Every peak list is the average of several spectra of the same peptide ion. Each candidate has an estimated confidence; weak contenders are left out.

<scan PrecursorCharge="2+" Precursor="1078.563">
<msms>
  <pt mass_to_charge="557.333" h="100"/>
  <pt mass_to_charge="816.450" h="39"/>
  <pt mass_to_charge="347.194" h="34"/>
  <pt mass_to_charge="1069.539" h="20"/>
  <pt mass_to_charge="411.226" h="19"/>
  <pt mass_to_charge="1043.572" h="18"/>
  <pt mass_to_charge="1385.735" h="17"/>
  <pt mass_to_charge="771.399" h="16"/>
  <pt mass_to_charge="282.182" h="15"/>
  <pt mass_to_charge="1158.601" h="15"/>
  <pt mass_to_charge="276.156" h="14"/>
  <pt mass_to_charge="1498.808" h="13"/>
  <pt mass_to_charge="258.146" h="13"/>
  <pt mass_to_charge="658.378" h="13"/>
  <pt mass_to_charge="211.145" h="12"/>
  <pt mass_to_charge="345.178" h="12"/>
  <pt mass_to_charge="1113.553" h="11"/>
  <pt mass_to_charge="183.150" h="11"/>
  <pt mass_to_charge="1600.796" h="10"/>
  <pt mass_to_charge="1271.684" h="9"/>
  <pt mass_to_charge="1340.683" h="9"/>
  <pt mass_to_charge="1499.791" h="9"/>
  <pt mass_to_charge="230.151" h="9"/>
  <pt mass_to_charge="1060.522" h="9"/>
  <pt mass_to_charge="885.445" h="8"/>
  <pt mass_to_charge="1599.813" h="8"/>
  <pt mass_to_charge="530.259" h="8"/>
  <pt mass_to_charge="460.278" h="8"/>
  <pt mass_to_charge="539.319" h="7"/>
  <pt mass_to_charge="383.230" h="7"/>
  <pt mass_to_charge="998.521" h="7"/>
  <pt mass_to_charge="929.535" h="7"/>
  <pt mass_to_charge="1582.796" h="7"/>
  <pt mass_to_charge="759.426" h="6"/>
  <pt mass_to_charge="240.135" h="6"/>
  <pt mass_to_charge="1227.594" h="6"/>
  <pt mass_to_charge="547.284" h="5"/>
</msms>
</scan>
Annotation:
183.150	int(PL-CO)
211.145	int(PL)
230.151	b2
258.146	y2-H2O
276.156	y2
282.182	int(PLA)
345.178	b3
347.194	y3
383.230	int(TPLA)
411.226	int(PLAE)
460.278	y4
530.259	b5
539.319	y5-H2O
557.333	y5
658.378	y6
759.426	y7
771.399	b7
816.450	y8
885.445	b8
929.535	y9
998.521	b9
1043.572	y10
1113.553	b10
1158.601	y11
1227.594	b11
1271.684	y12
1340.683	b12
1385.735	y13
1582.796	b15-NH3
1599.813	b15
1600.796	b15 iso1
Proposed peptides:
* TKDGQQLNLDNIGTTPLAEK (0.99)
Mods: none; Elemental formula: C91H154N26O34; Theoretical neutral mass: 2155.1121 Da; Order not shown by the fragments: T1-K2, G4-Q5, Q6-L7, E19-K20

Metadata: The sample originates from Escherichia coli. Fragmentation was carried out by HCD.